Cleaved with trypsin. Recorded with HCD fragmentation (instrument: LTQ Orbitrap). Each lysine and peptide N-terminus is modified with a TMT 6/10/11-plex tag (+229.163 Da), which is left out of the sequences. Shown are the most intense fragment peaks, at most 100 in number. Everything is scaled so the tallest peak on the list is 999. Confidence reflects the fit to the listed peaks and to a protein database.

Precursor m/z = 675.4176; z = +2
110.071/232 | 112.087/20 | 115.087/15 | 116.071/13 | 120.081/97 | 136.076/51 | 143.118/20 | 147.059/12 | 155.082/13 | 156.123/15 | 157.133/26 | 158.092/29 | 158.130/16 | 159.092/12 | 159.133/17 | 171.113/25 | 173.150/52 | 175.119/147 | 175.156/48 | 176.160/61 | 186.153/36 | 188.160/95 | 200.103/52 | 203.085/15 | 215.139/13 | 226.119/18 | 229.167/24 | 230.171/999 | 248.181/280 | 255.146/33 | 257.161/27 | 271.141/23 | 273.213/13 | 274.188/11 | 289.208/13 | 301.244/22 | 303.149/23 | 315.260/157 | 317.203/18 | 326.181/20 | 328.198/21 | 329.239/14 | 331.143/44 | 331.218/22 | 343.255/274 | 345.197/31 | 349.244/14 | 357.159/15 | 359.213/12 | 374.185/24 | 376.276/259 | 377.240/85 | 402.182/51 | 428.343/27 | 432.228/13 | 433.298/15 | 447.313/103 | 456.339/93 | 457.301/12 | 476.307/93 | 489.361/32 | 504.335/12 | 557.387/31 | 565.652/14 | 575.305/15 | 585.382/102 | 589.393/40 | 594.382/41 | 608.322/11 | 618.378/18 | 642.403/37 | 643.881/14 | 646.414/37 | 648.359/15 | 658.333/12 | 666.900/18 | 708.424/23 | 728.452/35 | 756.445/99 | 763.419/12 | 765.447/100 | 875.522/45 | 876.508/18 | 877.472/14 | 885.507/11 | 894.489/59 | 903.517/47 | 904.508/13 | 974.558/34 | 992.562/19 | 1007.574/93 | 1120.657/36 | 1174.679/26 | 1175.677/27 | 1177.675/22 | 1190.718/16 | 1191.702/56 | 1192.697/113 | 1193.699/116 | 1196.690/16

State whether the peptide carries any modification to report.
No, nothing to report.

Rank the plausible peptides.
LLEGNFAK
Confidence: 0.99
Close rivals: nothing close

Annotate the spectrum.
120.081: immonium F, 230.171: intact tag, 315.260: a1, 343.255: b1, 376.276: y1, 428.343: a2, 447.313: y2, 456.339: b2, 557.387: a3, 585.382: b3, 594.382: y3, 642.403: b4, 666.900: parent-NH3++, 708.424: y4, 728.452: a5, 756.445: b5, 765.447: y5, 875.522: a6, 885.507: b6-H2O, 894.489: y6, 903.517: b6, 974.558: b7, 1007.574: y7